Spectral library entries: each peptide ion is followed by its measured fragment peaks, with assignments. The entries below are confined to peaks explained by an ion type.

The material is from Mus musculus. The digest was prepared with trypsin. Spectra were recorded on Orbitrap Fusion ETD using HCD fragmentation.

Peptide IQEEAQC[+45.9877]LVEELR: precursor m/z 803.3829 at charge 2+
#1 175.118 <14> <y1>
#2 214.155 <11> <a2>
#3 225.123 <12> <b2-NH3>
#4 242.150 <34> <b2>
#5 258.109 <8> <internal-QE>
#6 288.203 <21> <y2>
#7 312.119 <7> <internal-EEA-H2O>
#8 330.132 <9> <internal-EEA>
#9 371.194 <8> <b3>
#10 417.247 <12> <y3>
#11 546.292 <19> <y4>
#12 645.359 <22> <y5>
#13 737.846 <10> <y12-H2O^2>
#14 738.337 <11> <y12-NH3^2>
#15 758.448 <17> <y6>
#16 907.443 <60> <y7>
#17 1018.482 <11> <y8-NH3>
#18 1035.501 <41> <y8>
#19 1106.538 <47> <y9>
#20 1217.562 <11> <y10-H2O>
#21 1235.580 <48> <y10>
#22 1347.600 <17> <y11-NH3>
#23 1364.622 <100> <y11>
Est. probability: 99%

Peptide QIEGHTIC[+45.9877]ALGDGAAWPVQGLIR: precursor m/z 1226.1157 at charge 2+
#1 175.119 <15> <y1>
#2 242.148 <6> <b2>
#3 458.309 <6> <y4>
#4 548.250 <12> <b5-NH3>
#5 565.271 <11> <b5>
#6 648.307 <6> <b6-H2O>
#7 649.299 <23> <b6-NH3>
#8 666.323 <7> <b6>
#9 762.383 <9> <b7-NH3>
#10 779.409 <8> <b7>
#11 782.492 <67> <y7>
#12 910.381 <6> <b8-H2O>
#13 968.573 <17> <y8>
#14 981.431 <7> <b9-H2O>
#15 982.425 <8> <b9-NH3>
#16 1039.606 <21> <y9>
#17 1094.527 <8> <b10-H2O>
#18 1095.509 <8> <b10-NH3>
#19 1105.567 <6> <y21^2>
#20 1167.669 <50> <y11>
#21 1217.113 <41> <prec-H2O^2>
#22 1217.612 <100> <prec-NH3^2>
#23 1267.539 <10> <b12-NH3>
#24 1282.693 <14> <y12>
#25 1339.709 <49> <y13>
#26 1452.799 <22> <y14>
#27 1523.854 <14> <y15>
#28 1669.751 <8> <b16>
#29 1672.830 <28> <y16>
#30 1785.891 <14> <y17>
#31 1886.945 <11> <y18>
Est. probability: 99%

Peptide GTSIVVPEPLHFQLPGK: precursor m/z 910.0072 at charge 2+
#1 129.102 <18> <y1-H2O>
#2 147.113 <15> <y1>
#3 228.098 <15> <b3-H2O>
#4 301.187 <29> <y3>
#5 341.183 <22> <b4-H2O>
#6 359.192 <20> <b4>
#7 430.268 <10> <a5>
#8 440.251 <24> <b5-H2O>
#9 458.263 <16> <b5>
#10 631.853 <11> <y11^2>
#11 689.390 <10> <y6>
#12 721.368 <11> <internal-PEPLHF>
#13 736.419 <13> <internal-PLHFQL>
#14 826.455 <12> <y7>
#15 1036.600 <25> <y9>
#16 1262.692 <100> <y11>
#17 1361.758 <22> <y12>
#18 1460.834 <10> <y13>
Est. probability: 99%